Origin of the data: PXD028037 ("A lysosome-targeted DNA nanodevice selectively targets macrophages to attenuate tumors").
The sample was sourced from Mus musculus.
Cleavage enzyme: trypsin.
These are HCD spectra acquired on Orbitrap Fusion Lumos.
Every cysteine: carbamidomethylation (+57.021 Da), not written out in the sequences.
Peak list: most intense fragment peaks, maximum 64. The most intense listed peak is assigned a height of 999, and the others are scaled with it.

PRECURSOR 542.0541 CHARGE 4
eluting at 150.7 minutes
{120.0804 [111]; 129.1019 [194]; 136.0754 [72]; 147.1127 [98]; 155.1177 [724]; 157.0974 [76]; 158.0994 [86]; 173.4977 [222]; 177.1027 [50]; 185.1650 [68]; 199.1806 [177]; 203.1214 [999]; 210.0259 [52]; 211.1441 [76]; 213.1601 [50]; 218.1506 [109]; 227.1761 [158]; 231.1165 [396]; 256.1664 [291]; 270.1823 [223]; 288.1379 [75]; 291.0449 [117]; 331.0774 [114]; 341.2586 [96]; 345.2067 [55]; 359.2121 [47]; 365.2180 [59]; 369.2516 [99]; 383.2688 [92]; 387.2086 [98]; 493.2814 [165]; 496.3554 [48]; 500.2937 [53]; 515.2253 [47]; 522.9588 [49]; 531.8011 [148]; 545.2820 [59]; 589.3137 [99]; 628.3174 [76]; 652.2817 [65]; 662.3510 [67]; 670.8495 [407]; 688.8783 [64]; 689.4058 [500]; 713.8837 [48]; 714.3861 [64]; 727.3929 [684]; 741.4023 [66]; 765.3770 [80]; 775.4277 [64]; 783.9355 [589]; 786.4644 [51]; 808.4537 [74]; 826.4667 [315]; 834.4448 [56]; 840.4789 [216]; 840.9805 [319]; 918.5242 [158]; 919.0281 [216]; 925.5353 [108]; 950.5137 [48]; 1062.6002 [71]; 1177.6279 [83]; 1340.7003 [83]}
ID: VMVGVIILYDHVHPVGAFAK
Certainty: firm, 99%
Elemental formula: C103H161N25O24S; Precursor error: +0.3 ppm; Matched intensity: 71%; Source protein: CYFIP-related Rac1 interactor B (Cyrib, Q921M7); Location: 256-275; Observed mass: 2164.187 Da; Order taken from the database: V1-M2, P14-V15, G16-A17
What each peak is:
120.08,imm. F
136.08,imm. Y
147.11,y1
157.10,int VG
185.17,int VI-CO
203.12,a2
213.16,int VI
218.15,y2
227.18,int II
231.12,b2
256.17,int VGV
270.18,int GVI
345.21,y7++
365.22,y3
369.25,int VGVI
383.27,int GVII
387.21,b4
493.28,y5
522.96,y14+++
531.80,y10++
589.31,y11++
670.85,y12++
689.41,y7
727.39,y13++
775.43,y14-NH3++
783.94,y14++
826.47,y8
840.48,y15++
840.98,y15++ isotope
918.52,y17++
919.03,y17++ isotope
925.54,y9
1062.60,y10
1177.63,y11
1340.70,y12